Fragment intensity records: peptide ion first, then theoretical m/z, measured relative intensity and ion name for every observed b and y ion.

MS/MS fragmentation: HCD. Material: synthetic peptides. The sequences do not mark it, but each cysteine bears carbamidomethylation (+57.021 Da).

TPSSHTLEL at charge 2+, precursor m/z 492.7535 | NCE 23
132.102 28 y1
199.108 13 b2
261.145 8 y2
362.685 7 b7++
427.206 100 b8++
442.230 49 y8++
611.278 8 b6
724.362 25 b7
786.399 21 y7
853.405 39 b8
883.452 6 y8

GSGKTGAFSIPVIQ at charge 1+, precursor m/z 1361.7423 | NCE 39
145.061 16 b2
147.076 67 y1
260.160 100 y2
330.177 40 b4
431.225 66 b5
456.282 42 y4
488.246 25 b6
559.283 76 b7
706.352 28 b8
793.384 21 b9

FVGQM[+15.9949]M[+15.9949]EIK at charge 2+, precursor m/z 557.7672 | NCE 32
147.113 16 y1
247.144 38 b2
260.197 13 y2
304.166 4 b3
342.159 1 y5++
389.239 3 y3
406.188 4 y6++
432.224 14 b4
434.699 10 y7++
484.233 13 y8++
536.275 8 y4
579.260 1 b5
683.310 17 y5
726.295 1 b6
811.369 4 y6
855.338 1 b7
868.390 100 y7
967.459 7 y8

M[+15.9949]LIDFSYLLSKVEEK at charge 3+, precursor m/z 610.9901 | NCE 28
147.113 5 y1
261.127 21 b2
276.155 7 y2
360.200 2 y6++
374.211 17 b3
405.198 3 y3
416.742 5 y7++
473.284 3 y8++
489.238 3 b4
504.266 4 y4
554.816 6 y9++
598.332 14 y10++
632.361 4 y5
671.866 20 y11++
719.393 16 y6
723.338 1 b6
729.380 69 y12++
778.407 1 b13++
785.922 100 y13++
832.477 16 y7
842.464 16 y14++
886.401 3 b7
945.562 7 y8
999.486 2 b8
1108.625 4 y9
1195.657 3 y10

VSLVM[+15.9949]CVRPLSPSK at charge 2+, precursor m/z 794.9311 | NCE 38
147.113 54 y1
187.108 39 b2
234.145 52 y2
300.192 43 b3
331.198 100 y3
418.230 40 y4
628.366 31 y6
645.339 8 y11++
784.468 41 y7
883.536 35 y8
1043.567 63 y9
1190.602 27 y10
1289.670 17 y11

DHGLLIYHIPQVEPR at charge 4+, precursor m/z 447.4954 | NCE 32
136.589 3 y2++
175.119 24 y1
253.093 24 b2
272.172 100 y2
310.115 27 b3
325.187 6 b6++
401.214 19 y3
423.199 34 b4
475.248 46 b8++
500.283 24 y4
512.296 3 y13+++
531.790 18 b9++
536.283 32 b5
569.804 2 y9++
580.317 5 b10++
644.346 9 b11++
649.367 11 b6
725.394 22 y6
812.430 18 b7
838.478 6 y7
949.489 10 b8
1062.573 10 b9

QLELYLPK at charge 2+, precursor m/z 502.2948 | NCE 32
147.113 10 y1
242.150 4 b2
244.166 100 y2
357.250 21 y3
371.193 2 b3
438.265 2 y7++
484.277 1 b4
520.313 17 y4
633.397 17 y5
647.340 1 b5
760.424 1 b6
762.440 25 y6
875.524 4 y7

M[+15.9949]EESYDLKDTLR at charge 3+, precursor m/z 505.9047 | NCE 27
175.119 5 y1
252.642 1 y4++
277.085 12 b2
288.203 2 y2
316.690 17 y5++
373.232 100 y6++
389.251 12 y3
406.128 8 b3
430.745 13 y7++
493.160 3 b4
504.278 52 y4
512.277 14 y8++
555.793 51 y9++
620.314 64 y10++
632.373 17 y5
684.836 27 y11++
745.457 5 y6
771.250 10 b6
860.484 5 y7
1023.547 1 y8
1110.579 1 y9

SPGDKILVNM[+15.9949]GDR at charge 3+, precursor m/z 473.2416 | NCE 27
175.119 17 y1
185.092 28 b2
242.114 4 b3
247.605 6 y4++
290.146 3 y2
304.626 20 y5++
347.167 42 y3
354.161 9 y6++
356.205 12 b7++
357.140 3 b4
405.740 6 b8++
462.761 4 b9++
467.245 20 y8++
485.235 9 b5
494.203 36 y4
531.292 12 y9++
588.806 10 y10++
598.320 26 b6
608.246 94 y5
617.316 100 y11++
665.843 21 y12++
707.314 35 y6
711.404 53 b7
810.472 18 b8
820.398 33 y7
924.515 4 b9
933.482 12 y8

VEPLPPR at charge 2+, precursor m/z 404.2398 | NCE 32
175.119 19 y1
229.118 16 b2
241.658 1 y4++
272.172 7 y2
290.184 13 y5++
326.171 1 b3
369.224 100 y3
482.309 12 y4
579.361 86 y5
708.404 1 y6

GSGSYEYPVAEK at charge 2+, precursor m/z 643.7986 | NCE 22
145.061 16 b2
147.113 13 y1
202.082 4 b3
276.155 15 y2
289.114 40 b4
347.193 26 y3
446.261 4 y4
452.178 21 b5
499.745 19 y8++
543.314 79 y5
571.772 22 y10++
581.220 20 b6
615.288 10 y11++
706.377 97 y6
744.284 22 b7
835.420 100 y7
841.336 1 b8
940.405 11 b9
998.483 77 y8
1011.442 7 b10
1085.515 14 y9
1140.484 7 b11
1142.536 18 y10

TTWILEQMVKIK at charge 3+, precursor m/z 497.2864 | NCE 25
147.113 4 y1
203.103 28 b2
260.197 2 y2
373.733 1 y6++
388.292 4 y3
389.182 2 b3
438.255 2 y7++
487.360 4 y4
494.797 20 y8++
502.266 2 b4
551.339 25 y9++
615.350 1 b5
618.401 6 y5
644.378 100 y10++
694.902 13 y11++
744.393 1 b6
746.459 5 y6
875.502 7 y7
988.586 14 y8
1101.670 1 y9

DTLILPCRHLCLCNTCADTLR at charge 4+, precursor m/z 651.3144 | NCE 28
175.119 9 y1
217.082 25 b2
288.203 5 y2
330.166 21 b3
368.176 10 y6++
389.251 28 y3
418.700 6 y7++
443.250 21 b4
504.278 48 y4
556.334 3 b5
575.315 100 y5
612.279 3 y10++
623.304 23 b15+++
682.974 5 y16+++
720.669 3 y17+++
735.345 58 y6
746.892 12 b12++
758.364 4 y18+++
796.059 5 y19+++
813.417 5 b7
826.907 18 b13++
836.393 10 y7
883.929 31 b14++
934.452 12 b15++
969.519 6 b8